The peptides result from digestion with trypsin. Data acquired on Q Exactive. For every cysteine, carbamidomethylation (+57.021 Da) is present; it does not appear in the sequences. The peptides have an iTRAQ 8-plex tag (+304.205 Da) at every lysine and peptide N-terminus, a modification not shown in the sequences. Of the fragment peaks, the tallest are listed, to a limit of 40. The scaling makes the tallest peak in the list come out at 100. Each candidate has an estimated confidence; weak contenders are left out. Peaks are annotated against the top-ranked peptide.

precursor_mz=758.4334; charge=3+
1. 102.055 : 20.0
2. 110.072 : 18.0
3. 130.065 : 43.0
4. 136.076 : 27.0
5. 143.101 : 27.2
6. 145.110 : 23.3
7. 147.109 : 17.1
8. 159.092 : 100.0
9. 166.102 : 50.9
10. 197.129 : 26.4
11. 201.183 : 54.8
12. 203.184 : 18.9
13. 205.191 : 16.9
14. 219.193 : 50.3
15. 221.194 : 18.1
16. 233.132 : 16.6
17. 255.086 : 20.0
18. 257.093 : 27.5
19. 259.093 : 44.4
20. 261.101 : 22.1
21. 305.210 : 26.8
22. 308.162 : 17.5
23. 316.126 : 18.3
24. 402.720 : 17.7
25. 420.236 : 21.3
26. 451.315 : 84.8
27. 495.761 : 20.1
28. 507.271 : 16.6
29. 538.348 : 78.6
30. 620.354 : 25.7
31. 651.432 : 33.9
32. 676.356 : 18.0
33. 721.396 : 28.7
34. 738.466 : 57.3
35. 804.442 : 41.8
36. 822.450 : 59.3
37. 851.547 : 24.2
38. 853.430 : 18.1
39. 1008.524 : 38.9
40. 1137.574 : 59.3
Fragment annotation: {"102.055": "imm. E", "159.092": "imm. W", "305.210": "whole tag", "316.126": "internal-WE", "420.236": "b_1", "451.315": "y_1", "507.271": "b_2", "538.348": "y_2", "620.354": "b_3", "651.432": "y_3", "721.396": "b_4", "738.466": "y_4", "804.442": "b_5-H2O", "822.450": "b_5", "851.547": "y_5", "1008.524": "b_6", "1137.574": "b_7"}
ID: DSITTWEITAISLSK 99%
Elemental formula: C88[13C]14H169N23[15N]2O32
Bonds covered: 12 of 14
Observed mass: 2272.278 Da
Residues whose order the peaks leave open: I8-A10